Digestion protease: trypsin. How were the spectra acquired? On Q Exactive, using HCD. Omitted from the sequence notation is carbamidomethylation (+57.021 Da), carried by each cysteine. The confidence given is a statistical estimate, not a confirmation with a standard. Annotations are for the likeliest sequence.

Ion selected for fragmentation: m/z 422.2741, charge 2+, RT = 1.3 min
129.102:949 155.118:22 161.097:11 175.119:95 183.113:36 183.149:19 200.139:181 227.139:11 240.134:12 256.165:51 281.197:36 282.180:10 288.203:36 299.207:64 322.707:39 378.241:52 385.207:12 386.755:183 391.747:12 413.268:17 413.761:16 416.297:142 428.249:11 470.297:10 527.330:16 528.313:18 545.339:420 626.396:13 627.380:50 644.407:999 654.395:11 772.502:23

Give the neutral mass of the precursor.
842.534 Da = 2 × (m/z − 1.00728).

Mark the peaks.
mz,ion
175.119,y1 +R
288.203,y2 +L
416.297,y3 +K
545.339,y4 +E
644.407,y5 +V
322.707,y5^2
772.502,y6 +K
386.755,y6^2
200.139,b2 +AK
299.207,b3 +V
428.249,b4 +E
527.330,y4-18
528.313,y4-17
626.396,y5-18
627.380,y5-17
378.241,y6-17^2
183.113,b2-17
281.197,b3-18
282.180,b3-17
413.268,parent-18^2
413.761,parent-17^2
470.297,internal VEKL

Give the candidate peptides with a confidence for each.
AKVEKLR
Conf.: 99%

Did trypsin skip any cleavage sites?
2 left uncut: after K2 and K5.